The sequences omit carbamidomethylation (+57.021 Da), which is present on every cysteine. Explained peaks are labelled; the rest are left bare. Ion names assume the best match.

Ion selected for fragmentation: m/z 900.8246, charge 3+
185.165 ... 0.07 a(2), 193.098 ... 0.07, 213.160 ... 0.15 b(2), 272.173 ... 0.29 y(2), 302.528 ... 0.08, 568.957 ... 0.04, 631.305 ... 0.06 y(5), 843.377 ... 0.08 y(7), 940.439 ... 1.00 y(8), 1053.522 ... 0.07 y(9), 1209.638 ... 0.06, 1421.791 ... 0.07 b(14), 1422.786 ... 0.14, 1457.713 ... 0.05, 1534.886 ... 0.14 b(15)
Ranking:
* VLLGDLAFLHDVGALLLPPDETEPR - fairly high
Modified residues: none; Theoretical neutral mass: 2699.4534 Da; Precursor mass error: -0.5 ppm; Bonds covered: 8 of 24; Protein match: 2-succinyl-5-enolpyruvyl-6-hydroxy-3-cyclohexene-1-carboxylate synthase (menD, A0AAD4A0A1); Residues: 445-469; Neutral mass: 2699.452 Da

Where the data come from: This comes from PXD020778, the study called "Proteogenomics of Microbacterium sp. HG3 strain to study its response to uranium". Derived from Microbacterium sp. The sample: strain: HG3. Proteolysis was carried out with trypsin. These spectra were measured on Q Exactive HF.